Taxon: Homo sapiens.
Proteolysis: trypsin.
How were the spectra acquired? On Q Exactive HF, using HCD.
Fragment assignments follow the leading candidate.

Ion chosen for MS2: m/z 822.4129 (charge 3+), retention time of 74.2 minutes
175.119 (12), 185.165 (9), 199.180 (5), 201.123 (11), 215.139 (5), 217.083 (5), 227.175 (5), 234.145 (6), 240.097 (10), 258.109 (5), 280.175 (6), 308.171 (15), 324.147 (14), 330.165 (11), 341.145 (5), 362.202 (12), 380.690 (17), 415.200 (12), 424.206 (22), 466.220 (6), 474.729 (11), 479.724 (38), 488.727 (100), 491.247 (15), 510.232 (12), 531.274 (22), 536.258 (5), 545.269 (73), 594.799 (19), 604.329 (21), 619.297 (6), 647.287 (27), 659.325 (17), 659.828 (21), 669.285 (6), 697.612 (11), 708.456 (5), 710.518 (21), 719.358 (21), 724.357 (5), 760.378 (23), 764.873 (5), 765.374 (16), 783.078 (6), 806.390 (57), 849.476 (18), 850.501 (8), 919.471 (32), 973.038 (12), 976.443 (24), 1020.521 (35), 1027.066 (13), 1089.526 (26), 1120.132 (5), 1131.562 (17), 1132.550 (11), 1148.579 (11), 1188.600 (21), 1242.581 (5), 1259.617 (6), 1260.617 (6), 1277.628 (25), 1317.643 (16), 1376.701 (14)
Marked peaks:
  234.145 y2+ +SK
  362.202 y3+ +Q
  491.247 y4+ +E
  604.329 y5+ +L
  719.358 y6+ +D
  806.390 y7+ +S
  919.471 y8+ +L
  1020.521 y9+ +T
  1148.579 y10+ +Q
  1277.628 y11+ +E
  1376.701 y12+ +V
  308.171 b2+ +(cam)-HL
  510.232 b4+ +SD
  647.287 b5+ +H
  324.147 b5++
  760.378 b6+ +L
  380.690 b6++
  424.206 b7++ +S
  976.443 b8+ +E
  488.727 b8++
  1089.526 b9+ +L
  545.269 b9++
  1188.600 b10+ +V
  594.799 b10++
  1317.643 b11+ +E
  659.325 b11++
  1131.562 y10-NH3+
  1259.617 y11-H2O+
  415.200 b7-H2O++
  479.724 b8-H2O++
  536.258 b9-H2O++
  764.873 b13-H2O++
  765.374 b13-NH3++
  280.175 a2+
  619.297 a5+
  201.123 int LS
  215.139 int TL
  217.083 int SE
  240.097 int EQ-H2O
  258.109 int EQ
  330.165 int LSE
  659.828 b11++ isotope
  1260.617 y11-H2O+ isotope
Best candidate: (cam)-HLSDHLSELVEQTLSDLEQSK
Conf.: 40%
Runners-up: H(cam)LSDHLSELVEQTLSDLEQSK, 35%
Measured neutral mass: 2464.217 Da